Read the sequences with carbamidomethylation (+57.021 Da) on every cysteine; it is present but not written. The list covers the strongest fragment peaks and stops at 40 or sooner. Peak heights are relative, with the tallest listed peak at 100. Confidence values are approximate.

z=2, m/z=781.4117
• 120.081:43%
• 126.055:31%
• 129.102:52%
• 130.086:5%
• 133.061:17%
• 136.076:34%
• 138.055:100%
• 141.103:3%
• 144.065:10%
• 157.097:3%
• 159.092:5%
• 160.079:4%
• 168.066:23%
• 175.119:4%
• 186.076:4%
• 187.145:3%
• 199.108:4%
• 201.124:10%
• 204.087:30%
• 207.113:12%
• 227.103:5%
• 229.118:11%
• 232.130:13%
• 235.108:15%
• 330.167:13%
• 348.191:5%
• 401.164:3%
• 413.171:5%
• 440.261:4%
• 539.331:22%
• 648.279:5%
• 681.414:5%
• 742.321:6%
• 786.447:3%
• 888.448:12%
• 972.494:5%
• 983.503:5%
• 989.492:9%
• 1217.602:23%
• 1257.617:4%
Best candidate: YALKPDAETLDIVN
Confidence: 99%
Molecular formula: C70H112N16O24; Share of listed intensity explained: 27%; Protein: (thale cress) hypothetical protein (At3g17020, A0A384KJY5); Protein's organism: Arabidopsis thaliana; Cleavage: one end was not made by the enzyme; Residues whose order the peaks leave open: Y1-A2, K4-E8, L10-D11
What each peak is: 133.061 is y(1), 136.076 is imm(Y), 207.113 is a(2), 232.130 is y(2), 235.108 is b(2), 330.167 is internal TLD, 348.191 is b(3), 888.448 is b(8), 989.492 is b(9), 1217.602 is b(11)

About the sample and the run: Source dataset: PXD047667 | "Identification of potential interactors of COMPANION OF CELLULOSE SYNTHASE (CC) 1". Source species: Arabidopsis thaliana. Sample conditions: material: seedlings; time: 10 days growth; medium: liquid half-strength Murashige and Skoog with 1% sucrose; extract: microsomal fraction, anti-GFP immunoprecipitation. Proteins were subjected to digestion with trypsin. Instrument and fragmentation method: Q Exactive HF, HCD.